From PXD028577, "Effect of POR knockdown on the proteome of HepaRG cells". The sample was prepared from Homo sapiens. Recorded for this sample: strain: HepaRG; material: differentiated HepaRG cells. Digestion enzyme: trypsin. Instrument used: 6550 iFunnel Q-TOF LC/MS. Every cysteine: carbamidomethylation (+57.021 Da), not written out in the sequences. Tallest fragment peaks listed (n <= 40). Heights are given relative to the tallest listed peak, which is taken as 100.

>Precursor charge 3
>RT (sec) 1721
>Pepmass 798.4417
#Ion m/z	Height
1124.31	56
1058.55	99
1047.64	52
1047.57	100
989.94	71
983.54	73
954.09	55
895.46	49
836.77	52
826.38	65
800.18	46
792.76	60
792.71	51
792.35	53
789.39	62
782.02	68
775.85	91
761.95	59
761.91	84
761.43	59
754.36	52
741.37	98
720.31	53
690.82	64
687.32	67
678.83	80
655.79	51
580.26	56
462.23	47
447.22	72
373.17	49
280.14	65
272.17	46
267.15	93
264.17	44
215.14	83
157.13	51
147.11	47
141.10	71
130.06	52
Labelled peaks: y1 = 147.11 | y18(2+) = 1047.57 | b12(2+) = 761.91 | b6-H2O = 754.36 | b18-H2O(2+) = 1058.55 | a2 = 272.17 | prec-NH3(3+) = 792.76
Sequence: LWSTFHRPELVRPALENSLK (confidence 60%)
Precursor neutral mass: 2392.303 Da